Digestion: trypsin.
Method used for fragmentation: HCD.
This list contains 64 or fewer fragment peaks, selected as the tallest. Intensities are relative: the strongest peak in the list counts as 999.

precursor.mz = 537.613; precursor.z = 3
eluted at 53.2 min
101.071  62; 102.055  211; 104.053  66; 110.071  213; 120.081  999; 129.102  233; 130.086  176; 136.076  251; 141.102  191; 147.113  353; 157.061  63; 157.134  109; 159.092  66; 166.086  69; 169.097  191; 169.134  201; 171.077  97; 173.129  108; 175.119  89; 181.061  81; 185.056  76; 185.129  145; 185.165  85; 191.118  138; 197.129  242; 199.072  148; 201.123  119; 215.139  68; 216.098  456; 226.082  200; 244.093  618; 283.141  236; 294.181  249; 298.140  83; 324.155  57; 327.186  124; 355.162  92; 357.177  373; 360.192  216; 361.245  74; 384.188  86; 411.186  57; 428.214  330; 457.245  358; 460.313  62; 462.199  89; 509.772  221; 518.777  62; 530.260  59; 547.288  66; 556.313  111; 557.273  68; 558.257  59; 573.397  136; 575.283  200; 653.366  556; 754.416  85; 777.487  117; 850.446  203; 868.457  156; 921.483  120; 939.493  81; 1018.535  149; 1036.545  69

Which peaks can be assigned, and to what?
147.11 y1 +K, 294.18 y2 +F, 457.25 y3 +Y, 556.31 y4 +V, 653.37 y5 +P, 327.19 y5(2+), 754.42 y6 +T, 868.46 y7 +N, 939.49 y8 +A, 1036.55 y9 +P, 518.78 y9(2+), 244.09 b2 +NE, 357.18 b3 +I, 428.21 b4 +A, 575.28 b5 +F, 129.10 y1-H2O, 130.09 y1-NH3, 850.45 y7-H2O, 921.48 y8-H2O, 1018.54 y9-H2O, 509.77 y9-H2O(2+), 226.08 b2-H2O, 411.19 b4-NH3, 557.27 b5-H2O, 558.26 b5-NH3, 216.10 a2, 547.29 a5, 141.10 internal PA-CO, 157.13 internal IA-CO, 169.10 internal PA, 169.13 internal PV-CO, 185.13 internal IA, 197.13 internal PV, 283.14 internal PAN, 360.19 internal PVY, 384.19 internal PANT, 102.06 imm. E, 120.08 imm. F, 136.08 imm. Y

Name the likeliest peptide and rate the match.
NEIAFPANTPVYFK [confident]

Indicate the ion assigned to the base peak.
The peak at m/z 120.081 is imm. F: the immonium ion of phenylalanine.

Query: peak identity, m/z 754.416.
m/z 754.416 is identified as y6, representing the last 6 residues (TPVYFK), charge 1+.

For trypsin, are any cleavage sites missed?
No site was missed.